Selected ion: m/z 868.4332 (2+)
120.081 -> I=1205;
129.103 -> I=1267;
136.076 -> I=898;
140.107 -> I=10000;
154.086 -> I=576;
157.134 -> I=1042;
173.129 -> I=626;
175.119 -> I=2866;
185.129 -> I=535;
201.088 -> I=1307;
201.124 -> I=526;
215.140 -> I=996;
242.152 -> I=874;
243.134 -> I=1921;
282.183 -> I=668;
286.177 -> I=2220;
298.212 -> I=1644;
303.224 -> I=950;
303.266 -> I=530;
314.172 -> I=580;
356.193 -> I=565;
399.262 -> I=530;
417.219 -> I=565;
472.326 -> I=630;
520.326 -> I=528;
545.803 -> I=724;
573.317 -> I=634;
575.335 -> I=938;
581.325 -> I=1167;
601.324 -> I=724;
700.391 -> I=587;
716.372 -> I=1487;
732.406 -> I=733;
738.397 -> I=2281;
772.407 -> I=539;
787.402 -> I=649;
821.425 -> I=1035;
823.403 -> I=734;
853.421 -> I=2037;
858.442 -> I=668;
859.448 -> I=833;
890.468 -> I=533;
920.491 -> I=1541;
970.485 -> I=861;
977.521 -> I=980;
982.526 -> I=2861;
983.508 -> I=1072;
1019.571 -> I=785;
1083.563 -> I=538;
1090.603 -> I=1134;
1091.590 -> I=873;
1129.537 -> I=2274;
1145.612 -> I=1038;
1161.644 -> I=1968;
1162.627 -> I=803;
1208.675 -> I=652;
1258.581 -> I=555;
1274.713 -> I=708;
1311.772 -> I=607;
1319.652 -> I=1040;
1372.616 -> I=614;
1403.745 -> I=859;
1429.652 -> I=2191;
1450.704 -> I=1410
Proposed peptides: {"TK(+56.03)MTDEEIMEK(+56.03)LR": 0.40}
Ion assignments: y1 175.12 | b2 286.18 | b3 417.22 | y3 472.33 | y5 732.41 | y10 1319.65 | y11 1450.70

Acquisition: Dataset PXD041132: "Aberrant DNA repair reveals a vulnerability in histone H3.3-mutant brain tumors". The sample comes from Homo sapiens. Sample conditions: strain: U2OS; material: cells (histone gel bands from total extract). Peptides were produced with trypsin as the protease. Note that the data were acquired on Q Exactive HF with HCD fragmentation.